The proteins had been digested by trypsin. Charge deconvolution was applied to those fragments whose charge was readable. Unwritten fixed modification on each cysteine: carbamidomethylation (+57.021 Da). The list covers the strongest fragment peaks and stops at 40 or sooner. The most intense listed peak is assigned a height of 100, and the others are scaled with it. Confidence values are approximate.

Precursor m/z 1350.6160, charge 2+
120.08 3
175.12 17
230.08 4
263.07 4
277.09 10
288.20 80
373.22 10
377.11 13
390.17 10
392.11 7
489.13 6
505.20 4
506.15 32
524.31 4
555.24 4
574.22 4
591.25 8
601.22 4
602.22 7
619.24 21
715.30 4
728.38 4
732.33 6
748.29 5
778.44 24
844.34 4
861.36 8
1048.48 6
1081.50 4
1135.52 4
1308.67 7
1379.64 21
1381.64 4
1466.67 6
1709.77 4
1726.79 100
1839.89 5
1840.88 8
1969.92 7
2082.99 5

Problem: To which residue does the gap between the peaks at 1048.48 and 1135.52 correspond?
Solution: Gap of 87.04 observed, consistent with residue mass 87.03 for serine (S).

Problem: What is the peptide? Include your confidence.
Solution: NDM(+15.99)EIIELPYSPFSGTQCTQPTR
Match confidence: 0.99
Runners-up: -

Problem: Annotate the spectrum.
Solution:
immonium F 120.08
y1 175.12
b2 230.08
DM(+15.99) internal 263.07
M(+15.99)E internal 277.09
y3 373.22
b3 377.11
M(+15.99)EI internal 390.17
DM(+15.99)E internal 392.11
b4-17 489.13
DM(+15.99)EI internal 505.20
b4 506.15
b5-64 555.24
a5 591.25
b5-18 601.22
b5-17 602.22
b5 619.24
b6-17 715.30
b6 732.33
b7-17 844.34
b7 861.36
y9 1048.48
y10 1135.52
y12 1379.64
y13 1466.67
b15 1709.77
y15 1726.79
y16 1839.89
y16 M+1 1840.88